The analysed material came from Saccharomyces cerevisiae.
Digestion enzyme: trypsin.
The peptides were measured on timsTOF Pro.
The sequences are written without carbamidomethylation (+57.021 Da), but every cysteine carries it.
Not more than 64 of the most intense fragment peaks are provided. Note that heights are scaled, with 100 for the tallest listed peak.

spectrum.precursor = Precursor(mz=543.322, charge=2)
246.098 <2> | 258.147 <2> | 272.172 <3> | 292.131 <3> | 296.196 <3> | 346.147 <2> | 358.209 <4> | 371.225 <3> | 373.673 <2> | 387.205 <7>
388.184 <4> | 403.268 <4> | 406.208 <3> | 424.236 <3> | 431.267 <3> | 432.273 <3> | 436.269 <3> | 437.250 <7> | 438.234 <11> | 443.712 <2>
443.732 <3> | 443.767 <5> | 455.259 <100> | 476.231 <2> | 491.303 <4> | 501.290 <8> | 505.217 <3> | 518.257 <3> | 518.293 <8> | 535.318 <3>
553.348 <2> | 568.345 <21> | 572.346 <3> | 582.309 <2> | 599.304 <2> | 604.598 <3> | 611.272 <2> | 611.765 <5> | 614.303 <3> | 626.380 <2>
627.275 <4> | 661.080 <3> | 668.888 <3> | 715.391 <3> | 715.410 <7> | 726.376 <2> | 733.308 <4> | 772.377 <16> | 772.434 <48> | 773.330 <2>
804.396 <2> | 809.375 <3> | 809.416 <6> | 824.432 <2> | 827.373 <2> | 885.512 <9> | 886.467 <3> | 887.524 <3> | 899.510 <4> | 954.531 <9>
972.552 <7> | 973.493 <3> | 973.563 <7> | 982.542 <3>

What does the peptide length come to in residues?
Number of residues: 10.

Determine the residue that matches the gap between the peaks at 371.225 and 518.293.
The distance between the peaks is 147.068, which fits the residue mass of phenylalanine (F), 147.068.

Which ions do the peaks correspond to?
y3+ +PNK 358.209; y4+ +P 455.259; y5+ +L 568.345; y6+ +F 715.410; y7+ +G 772.434; y8+ +L 885.512; y9+ +S 972.552; b4+ 371.225; b5+ +F 518.293; y4-H2O+ 437.250; y4-NH3+ 438.234; y9-H2O+ 954.531; b3-H2O+ 296.196; y9+ isotope 973.563

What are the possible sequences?
ISLGFLPPNK
Chance of being right: 0.99
Alternative assignments: -

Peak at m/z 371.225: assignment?
mz=371.225; ion=b4+; description=the first 4 residues (ISLG), charge 1+